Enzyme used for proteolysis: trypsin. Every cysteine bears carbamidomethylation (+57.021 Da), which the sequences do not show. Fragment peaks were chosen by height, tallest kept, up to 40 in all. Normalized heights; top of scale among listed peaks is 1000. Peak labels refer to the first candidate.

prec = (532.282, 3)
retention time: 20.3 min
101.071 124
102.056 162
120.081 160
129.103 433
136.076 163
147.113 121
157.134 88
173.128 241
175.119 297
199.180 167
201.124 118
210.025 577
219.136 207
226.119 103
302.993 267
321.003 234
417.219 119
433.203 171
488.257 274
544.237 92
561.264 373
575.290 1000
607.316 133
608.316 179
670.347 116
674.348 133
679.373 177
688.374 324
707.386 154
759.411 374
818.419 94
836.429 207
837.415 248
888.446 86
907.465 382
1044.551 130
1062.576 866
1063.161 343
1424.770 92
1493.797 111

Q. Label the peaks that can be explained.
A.
- 101.071: Q immonium
- 102.056: E immonium
- 173.128: a2
- 175.119: y1
- 201.124: b2
- 417.219: y3
- 488.257: y4
- 575.290: y5
- 608.316: b6
- 688.374: y6
- 707.386: b7
- 759.411: y7
- 818.419: b8-18
- 836.429: b8
- 888.446: y8
- 907.465: b9

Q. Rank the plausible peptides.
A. LSGHVNVEALSAQNR, probability 99%